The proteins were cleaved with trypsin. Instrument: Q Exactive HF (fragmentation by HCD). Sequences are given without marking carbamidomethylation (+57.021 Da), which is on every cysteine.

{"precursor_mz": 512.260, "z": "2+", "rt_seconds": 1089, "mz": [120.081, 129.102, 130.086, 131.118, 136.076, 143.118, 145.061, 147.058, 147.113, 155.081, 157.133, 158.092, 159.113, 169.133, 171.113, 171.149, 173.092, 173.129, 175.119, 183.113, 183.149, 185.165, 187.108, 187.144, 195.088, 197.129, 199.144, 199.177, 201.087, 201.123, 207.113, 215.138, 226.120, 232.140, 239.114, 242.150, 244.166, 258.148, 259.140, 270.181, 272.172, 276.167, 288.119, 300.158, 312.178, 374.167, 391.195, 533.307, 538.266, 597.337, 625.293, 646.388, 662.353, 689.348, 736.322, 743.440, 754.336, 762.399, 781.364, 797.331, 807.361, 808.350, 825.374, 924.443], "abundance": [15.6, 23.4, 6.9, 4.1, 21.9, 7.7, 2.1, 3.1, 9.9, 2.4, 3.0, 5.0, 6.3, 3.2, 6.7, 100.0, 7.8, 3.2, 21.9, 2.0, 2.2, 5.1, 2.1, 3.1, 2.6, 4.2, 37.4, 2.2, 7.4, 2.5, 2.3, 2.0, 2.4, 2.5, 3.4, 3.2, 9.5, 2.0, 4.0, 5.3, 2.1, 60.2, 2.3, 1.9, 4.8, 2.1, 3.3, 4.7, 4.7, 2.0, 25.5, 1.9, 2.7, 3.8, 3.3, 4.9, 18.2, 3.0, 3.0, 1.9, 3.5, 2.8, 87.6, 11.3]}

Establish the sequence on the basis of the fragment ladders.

The precursor at m/z 512.260 with charge 2+ has a neutral mass of 1022.505 Da.

y series from the C-terminal end, starting value H2O + H+ (19.018):
y1 175.119: +156.101 = R
y2 276.167: +101.048 = T
y3 391.195: +115.028 = D
y4 538.266: +147.071 = F
y5 625.293: +87.027 = S
y6 754.336: +129.043 = E
y7 825.374: +71.038 = A
y8 924.443: +99.069 = V
End of the y ladder to MH+: 99.07 = V

Starting from a proton (1.007), the b series reads from the N-terminus:
b2 199.144: +198.137 = maybe V + V
b3 270.181: +71.037 = A

The peptide comes out as VVAESFDTR, calculated mass 1022.503 Da.

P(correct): 99%
Peak assignments: {"a2": 171.149, "y7": 825.374, "y2": 276.167, "b2": 199.144, "y5": 625.293, "y1": 175.119, "y6": 754.336, "imm(F)": 120.081, "y8": 924.443, "int(AE-CO)": 173.092, "int(VA-CO)": 143.118, "int(AE)": 201.087, "int(VA)": 171.113, "b3": 270.181, "y1-NH3": 158.092, "y4": 538.266, "y2-NH3": 259.140, "y7-H2O": 807.361, "y6-H2O": 736.322, "y3": 391.195, "y7-NH3": 808.350, "int(AES)": 288.119, "y3-NH3": 374.167, "int(VAE)": 300.158}